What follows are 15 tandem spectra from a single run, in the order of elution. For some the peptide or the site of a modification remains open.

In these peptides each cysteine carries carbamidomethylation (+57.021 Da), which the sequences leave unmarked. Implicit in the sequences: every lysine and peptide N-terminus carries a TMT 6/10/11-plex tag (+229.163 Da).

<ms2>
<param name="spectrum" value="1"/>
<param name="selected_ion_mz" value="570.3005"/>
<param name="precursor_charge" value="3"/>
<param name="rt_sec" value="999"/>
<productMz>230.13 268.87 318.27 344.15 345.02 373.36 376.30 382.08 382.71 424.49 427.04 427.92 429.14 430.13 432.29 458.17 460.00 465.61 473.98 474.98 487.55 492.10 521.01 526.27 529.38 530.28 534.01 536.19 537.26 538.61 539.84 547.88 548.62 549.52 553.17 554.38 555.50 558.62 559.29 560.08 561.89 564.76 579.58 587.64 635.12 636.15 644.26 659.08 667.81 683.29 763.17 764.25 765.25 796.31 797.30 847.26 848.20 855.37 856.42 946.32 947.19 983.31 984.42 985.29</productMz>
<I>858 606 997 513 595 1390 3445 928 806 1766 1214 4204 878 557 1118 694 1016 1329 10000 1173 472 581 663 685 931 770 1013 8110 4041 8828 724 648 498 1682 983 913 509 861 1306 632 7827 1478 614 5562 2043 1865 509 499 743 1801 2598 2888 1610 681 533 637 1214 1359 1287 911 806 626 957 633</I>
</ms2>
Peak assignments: 318.27 = y3²⁺, 344.15 = a2, 376.30 = y1, 382.08 = y4²⁺, 424.49 = b6²⁺, 473.98 = b7²⁺, 536.19 = y2, 587.64 = b9²⁺, 635.12 = y3, 763.17 = y4, 847.26 = b6, 946.32 = b7
Shortlist: {"AASCNNVQVCK": "98%"}
Share of listed intensity explained: 35%
Protein: Apoptosis-stimulating of p53 protein 2 (TP53BP2, Q13625)
Precursor neutral mass: 1707.880 Da

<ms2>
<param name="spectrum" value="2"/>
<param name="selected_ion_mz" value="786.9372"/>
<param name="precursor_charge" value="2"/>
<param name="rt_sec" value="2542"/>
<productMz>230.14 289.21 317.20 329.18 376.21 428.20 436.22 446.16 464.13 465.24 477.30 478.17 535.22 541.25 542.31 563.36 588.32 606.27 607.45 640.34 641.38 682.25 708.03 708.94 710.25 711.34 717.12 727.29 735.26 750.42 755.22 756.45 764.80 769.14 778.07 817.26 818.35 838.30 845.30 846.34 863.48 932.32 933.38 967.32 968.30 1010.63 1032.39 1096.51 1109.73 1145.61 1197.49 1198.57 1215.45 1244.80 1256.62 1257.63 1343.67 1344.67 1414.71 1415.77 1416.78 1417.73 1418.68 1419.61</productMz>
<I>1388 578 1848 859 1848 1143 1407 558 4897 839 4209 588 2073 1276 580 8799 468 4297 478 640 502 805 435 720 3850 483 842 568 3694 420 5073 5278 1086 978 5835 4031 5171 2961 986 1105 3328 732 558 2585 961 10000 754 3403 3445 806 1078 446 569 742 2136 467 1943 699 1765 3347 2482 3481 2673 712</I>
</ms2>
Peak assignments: 289.21 = a1, 317.20 = b1, 376.21 = y1, 436.22 = a2, 446.16 = b2-H2O, 464.13 = b2, 465.24 = b2 13C, 477.30 = y2, 478.17 = y2 13C, 535.22 = a3, 563.36 = b3, 588.32 = y3-H2O, 606.27 = y3, 607.45 = y3 13C, 710.25 = b4, 711.34 = b4 13C, 735.26 = y4, 778.07 = precursor-H2O²⁺, 838.30 = b5, 845.30 = y5-H2O, 846.34 = y5-NH3, 863.48 = y5, 967.32 = b6, 968.30 = b6 13C, 1010.63 = y6, 1096.51 = b7, 1109.73 = y7, 1197.49 = b8, 1198.57 = b8 13C, 1256.62 = y8, 1257.63 = y8 13C
Shortlist: {"SFVFQEETK": "99%"}
Share of listed intensity explained: 60%
Protein: A-kinase anchor protein 12 (AKAP12, Q02952)
Precursor neutral mass: 1571.860 Da

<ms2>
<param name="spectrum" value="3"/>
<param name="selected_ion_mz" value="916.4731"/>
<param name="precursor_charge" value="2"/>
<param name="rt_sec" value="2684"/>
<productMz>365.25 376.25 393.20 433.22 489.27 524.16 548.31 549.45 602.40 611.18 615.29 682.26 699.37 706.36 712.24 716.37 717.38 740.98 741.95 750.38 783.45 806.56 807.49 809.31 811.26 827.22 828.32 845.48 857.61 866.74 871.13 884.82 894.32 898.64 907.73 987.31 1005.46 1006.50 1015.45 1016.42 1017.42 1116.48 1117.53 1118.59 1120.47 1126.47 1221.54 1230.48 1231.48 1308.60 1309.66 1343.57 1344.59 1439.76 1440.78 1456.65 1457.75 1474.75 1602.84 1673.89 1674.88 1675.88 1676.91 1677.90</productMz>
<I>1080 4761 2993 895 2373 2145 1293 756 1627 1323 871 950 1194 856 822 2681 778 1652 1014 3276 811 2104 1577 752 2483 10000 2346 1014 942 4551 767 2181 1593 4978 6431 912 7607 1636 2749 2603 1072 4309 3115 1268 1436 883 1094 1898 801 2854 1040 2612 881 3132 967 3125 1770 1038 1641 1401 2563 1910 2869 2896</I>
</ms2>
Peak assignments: 365.25 = a1, 376.25 = y1, 393.20 = b1, 489.27 = y2, 524.16 = b2, 602.40 = y3, 611.18 = b3, 699.37 = y4-NH3, 712.24 = b4, 716.37 = y4, 717.38 = y4 13C, 809.31 = b5-H2O, 827.22 = b5, 828.32 = b5 13C, 845.48 = y5, 907.73 = precursor-H2O²⁺, 987.31 = b6, 1005.46 = y6, 1006.50 = y6 13C, 1116.48 = b7, 1117.53 = b7 13C, 1120.47 = y7, 1221.54 = y8, 1230.48 = b8, 1231.48 = b8 13C, 1308.60 = y9, 1309.66 = y9 13C, 1343.57 = b9, 1344.59 = b9 13C, 1439.76 = y10, 1440.78 = y10 13C, 1456.65 = b10, 1457.75 = b10 13C
Shortlist: {"YMSTDCENLLK": "99%"}
Share of listed intensity explained: 59%
Precursor neutral mass: 1830.932 Da

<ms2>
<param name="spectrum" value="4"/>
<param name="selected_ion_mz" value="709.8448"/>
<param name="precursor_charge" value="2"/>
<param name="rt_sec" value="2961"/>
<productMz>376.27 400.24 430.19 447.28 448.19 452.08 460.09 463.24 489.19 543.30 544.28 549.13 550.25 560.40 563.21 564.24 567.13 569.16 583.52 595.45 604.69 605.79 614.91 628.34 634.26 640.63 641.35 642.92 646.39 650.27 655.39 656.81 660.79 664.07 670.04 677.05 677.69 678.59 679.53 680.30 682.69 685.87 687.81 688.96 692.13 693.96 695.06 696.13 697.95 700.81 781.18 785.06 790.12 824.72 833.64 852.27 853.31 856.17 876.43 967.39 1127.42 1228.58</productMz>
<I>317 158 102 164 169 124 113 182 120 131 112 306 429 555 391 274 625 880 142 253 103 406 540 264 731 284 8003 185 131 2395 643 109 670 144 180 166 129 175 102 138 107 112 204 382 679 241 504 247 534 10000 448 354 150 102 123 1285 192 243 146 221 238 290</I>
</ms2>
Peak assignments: 549.13 = y5-H2O, 563.21 = b3, 567.13 = y5, 634.26 = b4, 700.81 = precursor-H2O²⁺, 785.06 = y7, 852.27 = b6, 853.31 = b6 13C, 856.17 = y8, 967.39 = b7, 1127.42 = b8, 1228.58 = b9
Shortlist: {"GLYAAFDCTAT": "99%"}
Share of listed intensity explained: 39%
Protein: Pyruvate carboxylase, mitochondrial (PC, P11498)
Precursor neutral mass: 1417.675 Da

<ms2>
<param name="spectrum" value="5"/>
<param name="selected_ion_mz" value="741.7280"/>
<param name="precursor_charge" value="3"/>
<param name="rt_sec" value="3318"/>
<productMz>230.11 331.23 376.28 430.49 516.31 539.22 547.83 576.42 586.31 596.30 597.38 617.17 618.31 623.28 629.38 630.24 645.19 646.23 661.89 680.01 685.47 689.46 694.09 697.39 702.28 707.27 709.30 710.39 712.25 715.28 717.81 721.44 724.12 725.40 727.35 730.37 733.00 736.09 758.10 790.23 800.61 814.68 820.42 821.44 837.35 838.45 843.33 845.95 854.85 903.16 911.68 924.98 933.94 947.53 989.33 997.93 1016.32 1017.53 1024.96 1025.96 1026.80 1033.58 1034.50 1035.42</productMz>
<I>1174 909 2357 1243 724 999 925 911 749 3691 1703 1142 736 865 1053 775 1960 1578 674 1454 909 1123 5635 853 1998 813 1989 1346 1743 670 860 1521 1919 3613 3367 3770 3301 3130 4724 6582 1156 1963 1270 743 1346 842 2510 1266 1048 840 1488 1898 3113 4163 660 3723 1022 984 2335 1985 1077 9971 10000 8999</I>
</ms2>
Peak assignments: 331.23 = b1, 376.28 = y1, 516.31 = b3, 539.22 = y2, 576.42 = y7²⁺, 596.30 = y3, 597.38 = y3 13C, 645.19 = b4, 689.46 = y9²⁺, 694.09 = b11²⁺, 702.28 = b5, 709.30 = y4, 733.00 = y10²⁺, 758.10 = b12²⁺, 790.23 = y12²⁺, 814.68 = b13²⁺, 820.42 = y5-NH3, 821.44 = y5-NH3 13C, 837.35 = y5, 838.45 = y5 13C, 843.33 = b14²⁺, 854.85 = y13²⁺, 911.68 = y14²⁺
Shortlist: {"TANEGGSLLYEQLGYK + a sodium ion in place of a proton (+21.982 Da) (site open)": "90%"}
Protein: Sodium-coupled neutral amino acid symporter 2 (SLC38A2, Q96QD8)
Precursor neutral mass: 2222.162 Da

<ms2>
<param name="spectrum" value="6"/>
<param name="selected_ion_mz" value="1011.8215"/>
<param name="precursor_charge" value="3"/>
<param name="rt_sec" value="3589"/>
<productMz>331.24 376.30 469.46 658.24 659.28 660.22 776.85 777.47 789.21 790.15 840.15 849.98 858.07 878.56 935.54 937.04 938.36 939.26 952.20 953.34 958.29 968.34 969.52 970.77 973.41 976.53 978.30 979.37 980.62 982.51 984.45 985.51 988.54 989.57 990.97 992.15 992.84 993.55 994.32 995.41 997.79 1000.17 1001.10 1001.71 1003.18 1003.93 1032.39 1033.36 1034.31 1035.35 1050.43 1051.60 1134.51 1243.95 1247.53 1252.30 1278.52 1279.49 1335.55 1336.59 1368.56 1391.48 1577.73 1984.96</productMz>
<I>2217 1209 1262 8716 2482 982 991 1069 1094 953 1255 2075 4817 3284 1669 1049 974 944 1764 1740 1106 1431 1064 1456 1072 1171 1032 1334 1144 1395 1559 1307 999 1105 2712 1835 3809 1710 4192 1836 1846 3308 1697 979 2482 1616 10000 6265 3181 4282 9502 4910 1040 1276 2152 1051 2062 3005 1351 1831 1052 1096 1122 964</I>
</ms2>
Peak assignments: 331.24 = b1, 658.24 = y6, 659.28 = y6 13C, 935.54 = y9, 1032.39 = y10, 1033.36 = y10 13C, 1050.43 = b8, 1051.60 = b8 13C, 1252.30 = y12, 1278.52 = b10, 1335.55 = b11
Shortlist: {"TPPPPAM[Oxidation]IPMGPAYNGYPGGYPGDVDR as its M+1 isotope": "65%", "TPPPPAM[Oxidation]IPMGPAYN[Deamidated]GYPGGYPGDVDR": "20%"}
Deamidation and a 13C precursor both add about 1 Da.
Protein: Lipolysis-stimulated lipoprotein receptor (LSR, Q86X29)
Precursor neutral mass: 3032.443 Da (M+1 peak)

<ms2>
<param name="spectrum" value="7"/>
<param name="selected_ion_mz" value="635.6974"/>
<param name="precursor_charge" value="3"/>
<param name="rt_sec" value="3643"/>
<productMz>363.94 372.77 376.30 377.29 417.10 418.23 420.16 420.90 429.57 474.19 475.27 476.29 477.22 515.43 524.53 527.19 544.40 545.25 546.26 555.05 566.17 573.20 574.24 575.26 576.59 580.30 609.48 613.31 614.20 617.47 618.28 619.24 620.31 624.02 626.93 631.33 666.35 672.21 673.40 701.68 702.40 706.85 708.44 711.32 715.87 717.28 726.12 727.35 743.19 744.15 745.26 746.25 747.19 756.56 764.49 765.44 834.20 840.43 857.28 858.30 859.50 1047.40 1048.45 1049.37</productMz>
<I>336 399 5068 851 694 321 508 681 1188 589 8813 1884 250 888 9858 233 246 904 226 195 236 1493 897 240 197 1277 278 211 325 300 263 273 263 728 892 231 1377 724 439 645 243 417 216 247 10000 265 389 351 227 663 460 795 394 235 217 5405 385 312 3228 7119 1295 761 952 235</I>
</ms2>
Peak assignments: 376.30 = y1, 377.29 = y1 13C, 429.57 = b6²⁺, 475.27 = y2, 476.29 = y2 13C, 515.43 = y8-H2O²⁺, 524.53 = y8²⁺, 580.30 = b9²⁺, 666.35 = b11²⁺, 715.87 = b12²⁺, 746.25 = y5, 747.19 = y5 13C, 765.44 = b13²⁺, 858.30 = b6, 1047.40 = y8
Shortlist: {"AEVN[Deamidated]TIPGFDGVVK": "80%"}
Precursor neutral mass: 1904.070 Da

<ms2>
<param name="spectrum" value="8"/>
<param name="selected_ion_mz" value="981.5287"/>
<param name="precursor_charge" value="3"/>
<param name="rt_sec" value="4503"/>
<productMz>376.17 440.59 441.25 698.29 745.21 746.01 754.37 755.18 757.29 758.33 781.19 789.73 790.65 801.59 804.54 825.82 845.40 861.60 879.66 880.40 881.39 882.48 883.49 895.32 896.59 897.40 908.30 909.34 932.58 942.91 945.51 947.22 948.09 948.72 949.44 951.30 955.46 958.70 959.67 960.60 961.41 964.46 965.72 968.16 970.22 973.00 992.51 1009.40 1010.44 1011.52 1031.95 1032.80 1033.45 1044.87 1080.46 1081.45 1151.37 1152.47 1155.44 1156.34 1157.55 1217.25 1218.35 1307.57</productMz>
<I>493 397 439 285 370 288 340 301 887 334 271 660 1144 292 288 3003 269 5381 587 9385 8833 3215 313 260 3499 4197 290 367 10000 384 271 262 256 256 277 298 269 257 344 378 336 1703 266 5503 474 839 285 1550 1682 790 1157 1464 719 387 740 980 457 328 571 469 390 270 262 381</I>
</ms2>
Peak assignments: 376.17 = y1, 754.37 = b14²⁺, 757.29 = b6, 758.33 = b6 13C, 825.82 = b16²⁺, 880.40 = y5, 896.59 = b18²⁺, 1009.40 = y6, 1031.95 = b21²⁺, 1044.87 = y19²⁺, 1155.44 = b10, 1156.34 = b10 13C
Shortlist: {"GTLGAQPDGEPAALAAAAAAEPPFYK": "90%"}
Share of listed intensity explained: 27%
Protein: Insulin receptor substrate 4 (IRS4, O14654)
Precursor neutral mass: 2941.564 Da

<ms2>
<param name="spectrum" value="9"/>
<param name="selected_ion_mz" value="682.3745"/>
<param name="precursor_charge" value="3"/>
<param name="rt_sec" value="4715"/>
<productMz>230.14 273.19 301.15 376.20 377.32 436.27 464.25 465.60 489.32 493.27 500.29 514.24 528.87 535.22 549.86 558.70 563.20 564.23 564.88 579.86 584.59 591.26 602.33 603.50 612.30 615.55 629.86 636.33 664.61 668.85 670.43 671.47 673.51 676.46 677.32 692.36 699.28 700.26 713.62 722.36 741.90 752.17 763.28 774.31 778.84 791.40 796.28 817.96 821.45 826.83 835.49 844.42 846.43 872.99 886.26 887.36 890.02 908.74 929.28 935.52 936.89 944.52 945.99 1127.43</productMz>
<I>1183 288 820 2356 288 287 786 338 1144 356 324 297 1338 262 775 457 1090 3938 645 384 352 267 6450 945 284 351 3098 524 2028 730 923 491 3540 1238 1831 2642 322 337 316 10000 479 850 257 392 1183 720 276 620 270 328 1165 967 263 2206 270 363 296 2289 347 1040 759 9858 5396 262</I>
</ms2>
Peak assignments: no ion series assigned
Shortlist: no reliable match
Precursor neutral mass: 2044.102 Da

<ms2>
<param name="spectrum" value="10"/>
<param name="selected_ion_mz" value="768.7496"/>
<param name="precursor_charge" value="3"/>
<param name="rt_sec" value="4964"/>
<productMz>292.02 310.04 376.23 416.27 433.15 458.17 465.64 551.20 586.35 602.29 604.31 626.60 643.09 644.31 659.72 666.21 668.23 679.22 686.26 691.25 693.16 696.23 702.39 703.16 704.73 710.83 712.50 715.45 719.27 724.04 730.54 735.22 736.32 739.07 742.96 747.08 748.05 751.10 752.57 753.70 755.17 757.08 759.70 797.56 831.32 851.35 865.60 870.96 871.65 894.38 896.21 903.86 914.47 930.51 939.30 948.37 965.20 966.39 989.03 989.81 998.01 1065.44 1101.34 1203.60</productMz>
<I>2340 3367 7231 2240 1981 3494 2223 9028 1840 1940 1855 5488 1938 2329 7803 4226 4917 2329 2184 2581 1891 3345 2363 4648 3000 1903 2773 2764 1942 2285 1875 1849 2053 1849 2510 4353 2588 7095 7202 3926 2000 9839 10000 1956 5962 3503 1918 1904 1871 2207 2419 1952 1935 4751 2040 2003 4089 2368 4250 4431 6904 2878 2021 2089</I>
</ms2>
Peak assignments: 292.02 = y2-H2O, 310.04 = y2, 458.17 = b2, 668.23 = b4, 679.22 = y6-NH3, 696.23 = y6, 704.73 = b11²⁺, 752.57 = b12-H2O²⁺, 831.32 = b5, 896.21 = y8, 903.86 = b15-H2O²⁺, 930.51 = b6, 948.37 = b16²⁺, 989.03 = b17-H2O²⁺, 998.01 = b17²⁺, 1203.60 = y11
Shortlist: {"EVPLYVNGPPIISSEAVQY": "90%"}
Share of listed intensity explained: 28%
Protein: Kin of IRRE-like protein 1 (KIRREL1, Q96J84)
Precursor neutral mass: 2303.227 Da

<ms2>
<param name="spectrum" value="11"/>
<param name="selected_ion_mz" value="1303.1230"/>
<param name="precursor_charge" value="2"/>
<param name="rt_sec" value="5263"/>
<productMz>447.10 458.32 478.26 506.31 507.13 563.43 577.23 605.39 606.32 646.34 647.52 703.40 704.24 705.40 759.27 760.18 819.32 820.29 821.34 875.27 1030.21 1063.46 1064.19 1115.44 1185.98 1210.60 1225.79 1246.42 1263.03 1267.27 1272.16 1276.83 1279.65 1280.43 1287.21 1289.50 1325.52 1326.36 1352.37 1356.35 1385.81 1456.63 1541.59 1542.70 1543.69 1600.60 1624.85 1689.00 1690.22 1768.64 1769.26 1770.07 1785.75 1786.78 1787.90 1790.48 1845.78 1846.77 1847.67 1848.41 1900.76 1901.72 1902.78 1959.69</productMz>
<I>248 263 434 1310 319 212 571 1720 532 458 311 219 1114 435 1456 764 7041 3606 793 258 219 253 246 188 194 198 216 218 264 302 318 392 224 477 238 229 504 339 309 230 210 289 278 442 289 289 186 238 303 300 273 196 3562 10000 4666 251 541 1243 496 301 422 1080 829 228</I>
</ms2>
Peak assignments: 478.26 = a2, 506.31 = b2, 507.13 = b2 13C, 605.39 = b3, 606.32 = b3 13C, 646.34 = y6, 704.24 = b4, 705.40 = b4 13C, 759.27 = y7, 760.18 = y7 13C, 819.32 = b5, 820.29 = b5 13C, 1063.46 = b7, 1279.65 = b9, 1325.52 = y11, 1326.36 = y11 13C, 1541.59 = y13, 1768.64 = y15-NH3, 1785.75 = y15, 1845.78 = b13, 1900.76 = y16
Shortlist: {"IYVVDPFSECCMDISLSPSR as its M+1 isotope": "90%"}
Share of listed intensity explained: 47%
Protein: Insulin receptor substrate 4 (IRS4, O14654)
Precursor neutral mass: 2604.231 Da (M+1 peak)

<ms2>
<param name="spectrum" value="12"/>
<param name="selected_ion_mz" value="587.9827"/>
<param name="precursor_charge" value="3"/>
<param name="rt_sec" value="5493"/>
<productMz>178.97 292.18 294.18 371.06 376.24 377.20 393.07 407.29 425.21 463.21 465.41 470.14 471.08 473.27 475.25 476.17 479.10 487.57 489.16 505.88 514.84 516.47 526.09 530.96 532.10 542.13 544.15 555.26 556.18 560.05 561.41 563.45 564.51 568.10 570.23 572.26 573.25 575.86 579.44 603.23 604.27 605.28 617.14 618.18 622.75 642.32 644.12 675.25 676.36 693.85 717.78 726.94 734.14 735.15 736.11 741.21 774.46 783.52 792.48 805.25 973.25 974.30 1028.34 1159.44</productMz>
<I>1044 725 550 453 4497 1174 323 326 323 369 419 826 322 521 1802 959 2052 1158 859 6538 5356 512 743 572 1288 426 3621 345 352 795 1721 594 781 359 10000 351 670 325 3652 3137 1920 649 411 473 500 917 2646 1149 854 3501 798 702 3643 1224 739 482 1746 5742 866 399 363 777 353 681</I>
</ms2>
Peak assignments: 178.97 = y1, 292.18 = y2, 393.07 = y3, 470.14 = b7-H2O²⁺, 479.10 = b7²⁺, 489.16 = y4-NH3, 505.88 = b8-H2O²⁺, 514.84 = b8²⁺, 603.23 = y5, 642.32 = b4, 726.94 = b12-H2O²⁺, 734.14 = y6, 735.15 = y6 13C, 783.52 = b13-H2O²⁺, 792.48 = b13²⁺, 805.25 = y7, 1159.44 = b9
Shortlist: {"IADIVDTAMPITIC": "90%"}
Share of listed intensity explained: 38%
Protein: Type-1 angiotensin II receptor (AGTR1, P30556)
Precursor neutral mass: 1760.926 Da

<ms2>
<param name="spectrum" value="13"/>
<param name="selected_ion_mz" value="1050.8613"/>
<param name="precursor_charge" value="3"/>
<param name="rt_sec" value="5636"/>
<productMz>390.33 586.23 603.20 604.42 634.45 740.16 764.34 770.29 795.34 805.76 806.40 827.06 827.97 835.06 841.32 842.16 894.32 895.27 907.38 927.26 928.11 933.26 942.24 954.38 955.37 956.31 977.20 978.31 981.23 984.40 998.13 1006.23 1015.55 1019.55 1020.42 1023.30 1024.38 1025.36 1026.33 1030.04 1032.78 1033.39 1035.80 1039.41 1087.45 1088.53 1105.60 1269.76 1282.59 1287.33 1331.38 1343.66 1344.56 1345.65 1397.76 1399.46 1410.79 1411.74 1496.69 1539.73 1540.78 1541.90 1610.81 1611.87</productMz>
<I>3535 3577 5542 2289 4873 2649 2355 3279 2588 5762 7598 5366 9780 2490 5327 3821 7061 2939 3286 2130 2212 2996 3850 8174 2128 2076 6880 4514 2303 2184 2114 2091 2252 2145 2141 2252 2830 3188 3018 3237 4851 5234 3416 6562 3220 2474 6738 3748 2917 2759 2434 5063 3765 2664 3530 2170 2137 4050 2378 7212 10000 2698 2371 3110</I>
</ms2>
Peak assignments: 764.34 = y7, 795.34 = b5, 806.40 = y17²⁺, 894.32 = b6, 895.27 = b6 13C, 927.26 = y19²⁺, 977.20 = y10, 978.31 = y10 13C, 981.23 = b16²⁺, 984.40 = y20²⁺, 1087.45 = b18²⁺, 1343.66 = y14, 1344.56 = y14 13C, 1411.74 = b10, 1496.69 = y16-NH3, 1539.73 = b11, 1610.81 = y17
Shortlist: {"YMSLAVCELDQPGLGPLVAAACSDGAVR as its M+1 isotope": "90%"}
Share of listed intensity explained: 28%
Protein: tRNA (34-2'-O)-methyltransferase regulator WDR6 (WDR6, Q9NNW5)
Precursor neutral mass: 3149.562 Da (M+1 peak)

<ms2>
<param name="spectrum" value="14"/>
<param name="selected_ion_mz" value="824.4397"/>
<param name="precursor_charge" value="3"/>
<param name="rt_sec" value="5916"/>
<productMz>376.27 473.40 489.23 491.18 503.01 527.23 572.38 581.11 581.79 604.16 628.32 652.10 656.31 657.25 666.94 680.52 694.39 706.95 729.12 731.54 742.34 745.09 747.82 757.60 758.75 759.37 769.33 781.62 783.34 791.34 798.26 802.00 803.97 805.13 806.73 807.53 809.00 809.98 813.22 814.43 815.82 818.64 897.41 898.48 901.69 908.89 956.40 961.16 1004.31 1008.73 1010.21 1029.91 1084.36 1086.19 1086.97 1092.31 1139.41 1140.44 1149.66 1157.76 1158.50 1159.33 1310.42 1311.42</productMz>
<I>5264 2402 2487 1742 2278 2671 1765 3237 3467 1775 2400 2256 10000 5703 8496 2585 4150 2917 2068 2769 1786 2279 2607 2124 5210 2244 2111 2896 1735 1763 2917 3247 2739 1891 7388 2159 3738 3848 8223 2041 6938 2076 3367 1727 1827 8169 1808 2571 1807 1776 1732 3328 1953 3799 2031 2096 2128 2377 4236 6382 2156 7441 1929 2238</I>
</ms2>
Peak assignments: 527.23 = b3, 656.31 = b4 or y10²⁺, 694.39 = b10²⁺, 731.54 = y11²⁺, 758.75 = b11²⁺, 769.33 = b5, 806.73 = b12-H2O²⁺, 815.82 = b12²⁺, 818.64 = precursor-H2O³⁺, 897.41 = b13²⁺ or b6, 908.89 = y14²⁺, 961.16 = b14²⁺, 1029.91 = y16²⁺, 1084.36 = y8, 1086.19 = y17²⁺
Shortlist: {"ALLELQLEPEELYQTFQR plus a sodium ion in place of a proton (+21.982 Da), site not determined": "90%"}
Protein: Elongation factor 2 (EEF2, P13639)
Precursor neutral mass: 2470.297 Da

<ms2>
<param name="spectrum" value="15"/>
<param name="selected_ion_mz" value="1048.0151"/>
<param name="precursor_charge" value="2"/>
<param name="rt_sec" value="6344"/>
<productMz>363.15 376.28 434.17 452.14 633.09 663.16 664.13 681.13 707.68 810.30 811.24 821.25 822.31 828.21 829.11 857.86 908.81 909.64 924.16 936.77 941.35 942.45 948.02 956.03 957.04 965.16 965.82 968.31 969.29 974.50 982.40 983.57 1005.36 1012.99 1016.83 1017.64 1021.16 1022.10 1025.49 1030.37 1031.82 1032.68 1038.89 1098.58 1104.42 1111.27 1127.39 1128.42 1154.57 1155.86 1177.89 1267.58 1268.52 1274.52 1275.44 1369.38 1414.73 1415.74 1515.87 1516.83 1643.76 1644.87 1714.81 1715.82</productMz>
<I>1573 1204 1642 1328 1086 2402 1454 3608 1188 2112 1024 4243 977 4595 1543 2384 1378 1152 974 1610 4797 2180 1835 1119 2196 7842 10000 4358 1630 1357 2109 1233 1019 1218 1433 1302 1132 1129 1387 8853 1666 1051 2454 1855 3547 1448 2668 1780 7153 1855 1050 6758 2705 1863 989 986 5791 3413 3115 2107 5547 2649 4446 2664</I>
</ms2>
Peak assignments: 363.15 = y3-H2O, 434.17 = y4-H2O, 452.14 = y4, 663.16 = y6-H2O, 681.13 = y6, 810.30 = y7-H2O, 811.24 = y7-H2O 13C, 821.25 = b5, 822.31 = b5 13C, 828.21 = y7, 829.11 = y7 13C, 941.35 = y8, 942.45 = y8 13C, 968.31 = b6, 969.29 = b6 13C, 1025.49 = b7, 1038.89 = precursor-H2O²⁺, 1127.39 = y10, 1128.42 = y10 13C, 1154.57 = b8, 1267.58 = b9, 1268.52 = b9 13C, 1274.52 = y11, 1275.44 = y11 13C, 1414.73 = b10, 1415.74 = b10 13C, 1515.87 = b11, 1516.83 = b11 13C, 1643.76 = b12, 1644.87 = b12 13C, 1714.81 = b13, 1715.82 = b13 13C
Shortlist: {"YAEDIFGELFTQANTF": "99%"}
Share of listed intensity explained: 58%
Protein: Actin-binding protein WASF2 (WASF2, Q9Y6W5)
Precursor neutral mass: 2094.016 Da

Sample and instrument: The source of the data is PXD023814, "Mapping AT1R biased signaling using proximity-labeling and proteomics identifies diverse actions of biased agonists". The biological material was derived from Homo sapiens. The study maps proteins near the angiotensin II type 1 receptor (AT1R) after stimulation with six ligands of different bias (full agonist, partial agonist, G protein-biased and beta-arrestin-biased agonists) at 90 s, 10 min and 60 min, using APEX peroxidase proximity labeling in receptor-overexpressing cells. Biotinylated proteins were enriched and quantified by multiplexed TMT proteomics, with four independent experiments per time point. The sample: material: cells (streptavidin-enriched proximity-labeled proteins); genotype: doxycycline-inducible AT1R-APEX overexpression; extract: biotin-streptavidin enrichment; method: TMT multiplexed labeling, Orbitrap. The protein sample was treated with trypsin for digestion. The technique used to fragment the peptides was CID. Fragment tolerance: 0.5 m/z.